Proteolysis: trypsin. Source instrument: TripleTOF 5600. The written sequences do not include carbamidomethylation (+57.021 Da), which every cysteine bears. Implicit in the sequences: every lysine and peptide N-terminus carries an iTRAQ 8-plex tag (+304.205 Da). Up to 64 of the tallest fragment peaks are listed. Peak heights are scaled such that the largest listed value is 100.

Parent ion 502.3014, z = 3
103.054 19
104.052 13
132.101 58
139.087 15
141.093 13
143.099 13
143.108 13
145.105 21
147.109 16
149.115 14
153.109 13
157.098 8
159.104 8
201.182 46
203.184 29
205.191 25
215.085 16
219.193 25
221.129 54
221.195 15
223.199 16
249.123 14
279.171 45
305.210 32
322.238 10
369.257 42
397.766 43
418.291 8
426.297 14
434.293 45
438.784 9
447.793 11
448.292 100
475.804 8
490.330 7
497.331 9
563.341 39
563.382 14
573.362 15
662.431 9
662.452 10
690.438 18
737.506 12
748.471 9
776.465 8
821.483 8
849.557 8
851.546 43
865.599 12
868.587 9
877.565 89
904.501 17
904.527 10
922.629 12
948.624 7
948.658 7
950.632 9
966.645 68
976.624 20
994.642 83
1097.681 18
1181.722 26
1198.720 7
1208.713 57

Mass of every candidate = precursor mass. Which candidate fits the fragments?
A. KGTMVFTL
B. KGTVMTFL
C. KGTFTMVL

KGTVMTFL, candidate B. In terms of matched b and y ions, the counts are 6 for A, 8 for B and 5 for C.

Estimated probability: 0.99
Marked peaks: {"104.052": "M immonium", "132.101": "y1", "221.129": "int. TF-CO", "249.123": "int. TF", "279.171": "y2", "305.210": "whole tag", "369.257": "b1^2", "397.766": "b2^2", "448.292": "b3^2", "563.341": "b5^2", "737.506": "b1", "877.565": "b3-H2O", "966.645": "a4", "976.624": "b4-H2O", "994.642": "b4", "1208.713": "b6-H2O"}